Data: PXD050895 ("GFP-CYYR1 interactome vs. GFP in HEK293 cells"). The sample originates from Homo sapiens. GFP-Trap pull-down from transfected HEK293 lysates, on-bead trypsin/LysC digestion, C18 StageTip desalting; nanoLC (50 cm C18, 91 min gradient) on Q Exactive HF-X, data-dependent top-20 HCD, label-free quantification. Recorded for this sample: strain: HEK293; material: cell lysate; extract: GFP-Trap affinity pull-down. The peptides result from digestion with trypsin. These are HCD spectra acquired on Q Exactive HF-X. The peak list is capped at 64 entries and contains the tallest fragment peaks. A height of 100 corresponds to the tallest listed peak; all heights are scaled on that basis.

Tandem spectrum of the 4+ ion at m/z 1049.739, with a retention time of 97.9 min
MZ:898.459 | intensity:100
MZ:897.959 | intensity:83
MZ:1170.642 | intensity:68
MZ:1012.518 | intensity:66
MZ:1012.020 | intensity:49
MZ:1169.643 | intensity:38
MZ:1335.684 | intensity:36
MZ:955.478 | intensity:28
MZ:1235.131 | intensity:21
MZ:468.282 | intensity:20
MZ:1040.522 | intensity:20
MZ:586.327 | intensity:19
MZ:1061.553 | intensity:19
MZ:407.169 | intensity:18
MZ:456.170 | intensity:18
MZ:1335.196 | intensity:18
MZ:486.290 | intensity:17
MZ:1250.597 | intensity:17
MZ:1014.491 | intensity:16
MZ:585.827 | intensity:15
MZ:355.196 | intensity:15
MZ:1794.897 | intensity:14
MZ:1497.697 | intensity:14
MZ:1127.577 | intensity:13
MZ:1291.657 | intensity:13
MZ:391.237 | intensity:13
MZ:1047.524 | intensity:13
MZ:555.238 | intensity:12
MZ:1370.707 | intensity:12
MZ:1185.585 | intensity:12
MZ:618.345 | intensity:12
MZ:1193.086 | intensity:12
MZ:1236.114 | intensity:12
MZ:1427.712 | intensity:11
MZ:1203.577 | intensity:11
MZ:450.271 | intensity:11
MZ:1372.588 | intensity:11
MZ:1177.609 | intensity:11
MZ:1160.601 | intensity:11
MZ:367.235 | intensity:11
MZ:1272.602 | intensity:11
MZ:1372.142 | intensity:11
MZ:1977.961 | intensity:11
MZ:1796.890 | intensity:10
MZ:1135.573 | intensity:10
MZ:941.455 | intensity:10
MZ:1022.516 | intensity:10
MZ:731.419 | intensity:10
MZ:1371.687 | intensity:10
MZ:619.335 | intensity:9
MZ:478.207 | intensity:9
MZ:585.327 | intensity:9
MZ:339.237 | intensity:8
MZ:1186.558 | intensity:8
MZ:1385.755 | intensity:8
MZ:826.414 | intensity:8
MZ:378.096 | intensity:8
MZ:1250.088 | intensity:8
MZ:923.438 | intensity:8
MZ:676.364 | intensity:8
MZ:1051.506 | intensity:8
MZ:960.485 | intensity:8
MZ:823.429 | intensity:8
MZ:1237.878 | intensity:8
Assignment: LGTITPDGADVYSYDEDDM[Oxidation]VLDPSLAEHLSHFGIDMLK
ID confidence: probable
Chemical formula: C184H279N43O65S2 | Calculated monoisotopic mass: 4194.9290 Da | Share of listed intensity explained: 54% | Bond coverage: 16 of 37 | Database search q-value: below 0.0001 | Organism: Homo sapiens | Measured neutral mass: 4194.927 Da
Peak labels:
| m/z | ion |
|---|---|
| 367.235 | b4-H2O |
| 378.096 | internal DDM[Oxidation] |
| 391.237 | y3 |
| 456.170 | internal PDGAD |
| 468.282 | b5-H2O |
| 486.290 | b5 |
| 555.238 | internal PDGADV |
| 676.364 | y6 |
| 823.429 | y7 |
| 897.959 | y16++ |
| 898.459 | y16++ 13C |
| 923.438 | b10-H2O |
| 941.455 | b10 |
| 955.478 | y17++ |
| 960.485 | y8 |
| 1012.020 | y18++ |
| 1012.518 | y18++ 13C |
| 1022.516 | b11-H2O |
| 1040.522 | b11 |
| 1047.524 | y9 |
| 1061.553 | y19++ |
| 1160.601 | y10 |
| 1185.585 | b12-H2O |
| 1203.577 | b12 |
| 1250.088 | y22++ |
| 1250.597 | y22++ 13C |
| 1272.602 | b13-H2O |
| 1372.142 | y24++ |
| 1794.897 | y16 |
Apparently also in the isolation window: GYWASLDASTQTTHELTIPNNLIGCIIGR, 3+, precursor 1048.86. Ions: b3 407.169, b4 478.207, y7 731.419, y11 1169.643